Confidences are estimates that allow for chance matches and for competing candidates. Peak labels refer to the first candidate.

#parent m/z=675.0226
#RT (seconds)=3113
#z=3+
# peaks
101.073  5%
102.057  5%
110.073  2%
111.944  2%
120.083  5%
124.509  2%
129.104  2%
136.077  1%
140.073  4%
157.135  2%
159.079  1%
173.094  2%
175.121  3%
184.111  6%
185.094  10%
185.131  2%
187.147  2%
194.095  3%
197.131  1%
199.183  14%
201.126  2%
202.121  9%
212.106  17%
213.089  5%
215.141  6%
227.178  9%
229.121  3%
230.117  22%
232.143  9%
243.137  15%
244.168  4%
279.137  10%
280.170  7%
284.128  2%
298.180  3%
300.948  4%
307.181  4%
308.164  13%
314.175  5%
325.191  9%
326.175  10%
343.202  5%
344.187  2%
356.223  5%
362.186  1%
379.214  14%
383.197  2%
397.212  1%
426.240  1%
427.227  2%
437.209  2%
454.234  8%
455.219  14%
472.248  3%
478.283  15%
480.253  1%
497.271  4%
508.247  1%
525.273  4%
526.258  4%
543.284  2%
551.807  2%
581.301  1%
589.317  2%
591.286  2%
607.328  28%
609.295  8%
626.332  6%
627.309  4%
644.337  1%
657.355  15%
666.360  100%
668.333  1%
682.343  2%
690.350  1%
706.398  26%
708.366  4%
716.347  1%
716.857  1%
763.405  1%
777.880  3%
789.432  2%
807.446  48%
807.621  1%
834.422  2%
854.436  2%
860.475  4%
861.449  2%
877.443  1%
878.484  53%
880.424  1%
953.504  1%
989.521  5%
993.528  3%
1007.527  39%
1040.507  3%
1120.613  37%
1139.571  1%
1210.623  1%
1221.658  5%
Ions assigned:
- Imm-E, 102.06
- Imm-H, 110.07
- Imm-Y, 136.08
- a2, 199.18
- b2, 227.18
- y2, 279.14
- b3, 356.22
- y5, 626.33
- y6, 763.41
- y14^2, 777.88
- y15^2, 834.42
- y7, 877.44
- y8, 1040.51
- y9, 1139.57
- y10, 1210.62
Possible identities:
  LLEIGTADAVYNHPLHPY 90%
Elemental formula: C94H139N23O27
Monoisotopic mass: 2022.0211 Da
Bonds covered: 10 of 17
Observed mass: 2022.046 Da
Peptide ends: one end was not made by the enzyme

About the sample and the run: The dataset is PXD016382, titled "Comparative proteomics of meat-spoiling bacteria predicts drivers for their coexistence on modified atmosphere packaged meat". Sample conditions: material: bacterial cells; medium: meat simulation medium; time: exponential growth phase. Peptides were generated by digestion with trypsin. Spectra from Q Exactive HF-X, fragmentation method HCD.